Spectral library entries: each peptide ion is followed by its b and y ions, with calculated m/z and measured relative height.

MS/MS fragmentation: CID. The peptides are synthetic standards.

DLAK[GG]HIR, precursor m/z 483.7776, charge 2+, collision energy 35
{426.264, 100.0%} [y6++]
{369.722, 76.0%} [y5++]
{425.262, 39.0%} [y3]
{175.119, 22.0%} [y1]
{288.203, 21.0%} [y2]
{667.400, 21.0%} [y4]
{738.437, 19.0%} [y5]
{229.118, 15.0%} [b2]
{792.436, 14.0%} [b6]
{542.293, 12.0%} [b4]
{334.204, 11.0%} [y4++]
{679.352, 10.0%} [b5]
{340.180, 9.0%} [b5++]
{300.155, 4.0%} [b3]
{396.722, 4.0%} [b6++]

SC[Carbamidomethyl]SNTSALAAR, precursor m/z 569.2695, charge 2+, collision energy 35
{890.469, 100.0%} [y9]
{588.346, 38.8%} [y6]
{248.070, 34.3%} [b2]
{803.437, 31.3%} [y8]
{317.193, 29.9%} [y3]
{689.394, 23.9%} [y7]
{430.277, 22.4%} [y4]
{501.314, 20.9%} [y5]
{246.156, 14.9%} [y2]
{550.193, 14.9%} [b5]
{892.383, 10.4%} [b9]
{525.753, 9.0%} [y10++]
{821.346, 9.0%} [b8]
{335.102, 6.0%} [b3]
{449.145, 6.0%} [b4]
{963.420, 6.0%} [b10]
{175.119, 4.5%} [y1]
{708.262, 4.5%} [b7]
{637.225, 3.0%} [b6]

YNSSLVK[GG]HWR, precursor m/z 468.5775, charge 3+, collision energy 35
{563.809, 100.0%} [y8++]
{620.831, 33.0%} [y9++]
{278.114, 21.0%} [b2]
{520.293, 18.0%} [y7++]
{370.701, 7.0%} [y4++]
{420.235, 7.0%} [y5++]
{361.198, 5.0%} [y2]
{453.738, 5.0%} [b7++]
{498.257, 5.0%} [y3]
{476.777, 4.0%} [y6++]
{175.119, 2.0%} [y1]
{249.632, 2.0%} [y3++]
{365.146, 2.0%} [b3]
{740.395, 2.0%} [y4]

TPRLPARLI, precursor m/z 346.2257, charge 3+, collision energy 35
{468.293, 100.0%} [b4]
{285.192, 22.0%} [y5++]
{569.377, 9.0%} [y5]
{472.324, 8.0%} [y4]
{419.785, 7.0%} [y7++]
{234.650, 6.0%} [b4++]
{453.288, 4.0%} [b8++]
{401.287, 3.0%} [y3]
{283.176, 2.0%} [b5++]
{318.695, 2.0%} [b6++]
{355.209, 2.0%} [b3]
{396.746, 1.0%} [b7++]

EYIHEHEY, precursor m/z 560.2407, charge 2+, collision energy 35
{827.368, 100.0%} [y6]
{469.704, 74.7%} [b7++]
{448.183, 50.7%} [y3]
{182.081, 45.1%} [y1]
{543.256, 45.1%} [b4]
{938.400, 45.1%} [b7]
{809.358, 11.3%} [b6]
{672.299, 9.9%} [b5]
{293.113, 5.6%} [b2]
{405.182, 4.2%} [b6++]
{406.197, 1.4%} [b3]
{414.188, 1.4%} [y6++]
{577.225, 1.4%} [y4]

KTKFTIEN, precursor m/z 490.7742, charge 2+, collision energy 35
{852.446, 100.0%} [y7]
{848.488, 66.3%} [b7]
{375.187, 52.3%} [y3]
{719.445, 51.2%} [b6]
{424.747, 44.2%} [b7++]
{606.361, 43.0%} [b5]
{358.245, 24.4%} [b3]
{426.727, 22.1%} [y7++]
{751.398, 20.9%} [y6]
{262.103, 19.8%} [y2]
{623.304, 17.4%} [y5]
{376.203, 11.6%} [y6++]
{476.235, 11.6%} [y4]
{230.150, 10.5%} [b2]
{505.313, 7.0%} [b4]
{360.226, 4.7%} [b6++]
{303.684, 2.3%} [b5++]

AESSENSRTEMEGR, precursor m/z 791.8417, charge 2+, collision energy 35
{691.802, 100.0%} [y12++]
{1351.543, 30.0%} [b12]
{1091.460, 20.0%} [b10]
{492.223, 18.0%} [y4]
{540.249, 18.0%} [y9++]
{722.314, 15.0%} [y6]
{232.140, 8.0%} [y2]
{861.370, 7.0%} [b8]
{1408.564, 7.0%} [b13]
{621.266, 5.0%} [y5]
{1222.500, 5.0%} [b11]
{648.286, 4.0%} [y11++]
{361.183, 3.0%} [y3]
{483.227, 2.0%} [y8++]
{604.770, 2.0%} [y10++]
{676.275, 2.0%} [b12++]
{704.786, 2.0%} [b13++]
{756.323, 2.0%} [y13++]
{962.417, 2.0%} [b9]
{705.269, 1.0%} [b7]
{1208.532, 1.0%} [y10]

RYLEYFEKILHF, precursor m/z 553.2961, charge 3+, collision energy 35
{746.901, 100.0%} [b11++]
{562.298, 62.3%} [b4]
{725.362, 55.9%} [b5]
{678.372, 51.6%} [b10++]
{621.830, 33.3%} [b9++]
{786.451, 29.0%} [y6]
{657.408, 28.0%} [y5]
{303.145, 26.9%} [y2]
{529.313, 26.9%} [y4]
{1001.473, 26.9%} [b7]
{872.430, 23.6%} [b6]
{613.316, 22.6%} [y9++]
{467.263, 17.2%} [y7++]
{433.256, 10.8%} [b3]
{166.086, 9.7%} [y1]
{416.229, 9.7%} [y3]
{933.519, 8.6%} [y7]
{393.729, 6.4%} [y6++]
{329.208, 5.4%} [y5++]
{669.858, 5.4%} [y10++]
{320.172, 4.3%} [b2]
{1129.568, 4.3%} [b8]
{501.240, 3.2%} [b7++]
{751.390, 3.2%} [y11++]
{436.719, 2.1%} [b6++]
{565.287, 2.1%} [b8++]